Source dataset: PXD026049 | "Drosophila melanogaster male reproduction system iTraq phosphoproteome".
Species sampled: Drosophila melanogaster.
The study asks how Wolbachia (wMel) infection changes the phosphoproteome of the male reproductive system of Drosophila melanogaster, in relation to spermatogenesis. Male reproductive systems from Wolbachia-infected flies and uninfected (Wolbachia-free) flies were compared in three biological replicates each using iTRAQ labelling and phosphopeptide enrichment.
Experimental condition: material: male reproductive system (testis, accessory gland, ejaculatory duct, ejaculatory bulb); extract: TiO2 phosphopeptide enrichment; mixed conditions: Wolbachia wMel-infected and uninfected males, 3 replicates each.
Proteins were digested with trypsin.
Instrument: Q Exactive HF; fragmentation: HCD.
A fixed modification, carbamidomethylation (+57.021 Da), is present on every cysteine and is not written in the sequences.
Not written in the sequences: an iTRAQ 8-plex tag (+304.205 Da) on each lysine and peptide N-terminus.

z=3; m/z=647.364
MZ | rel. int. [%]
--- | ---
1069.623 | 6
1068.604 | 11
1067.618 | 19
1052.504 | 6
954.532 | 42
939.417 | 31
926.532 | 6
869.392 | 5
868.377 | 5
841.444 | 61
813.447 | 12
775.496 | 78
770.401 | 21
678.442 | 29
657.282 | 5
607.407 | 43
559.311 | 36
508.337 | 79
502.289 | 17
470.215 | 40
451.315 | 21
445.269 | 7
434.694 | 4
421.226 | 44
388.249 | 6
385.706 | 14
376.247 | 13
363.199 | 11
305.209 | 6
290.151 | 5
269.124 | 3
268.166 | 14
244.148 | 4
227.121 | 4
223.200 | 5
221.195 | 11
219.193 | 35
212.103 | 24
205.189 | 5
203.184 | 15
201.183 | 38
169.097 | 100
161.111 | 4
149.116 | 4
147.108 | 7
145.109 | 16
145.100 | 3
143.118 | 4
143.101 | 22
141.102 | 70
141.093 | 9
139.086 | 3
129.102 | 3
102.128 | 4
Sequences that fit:
- AS(ph)GGPNALLPAVGK 99%
Modifications: phosphorylation on S2
Chemical formula: C69[13C]14H143N22[15N]2O26P
Calculated mass: 1939.0753 Da
Explained intensity: 67%
Bond coverage: 10 of 13
Protein: Heat shock protein 27 (Hsp27, P02518)
Measured neutral mass: 1939.070 Da
Residues the ladder does not order: S2-G4, P5-N6
Identified fragments: [(141.102, "internal PA-CO"), (169.097, "internal PA"), (212.103, "internal PN"), (268.166, "internal PAV"), (269.124, "internal GPN"), (305.209, "intact tag"), (376.247, "b1"), (388.249, "y5++"), (445.269, "b2-H3PO4"), (451.315, "y1"), (502.289, "b3-H3PO4"), (508.337, "y2"), (559.311, "b4-H3PO4"), (607.407, "y3"), (657.282, "b4"), (678.442, "y4"), (770.401, "b6-H3PO4"), (775.496, "y5"), (841.444, "b7-H3PO4"), (868.377, "b6"), (939.417, "b7"), (954.532, "b8-H3PO4"), (1052.504, "b8"), (1067.618, "b9-H3PO4")]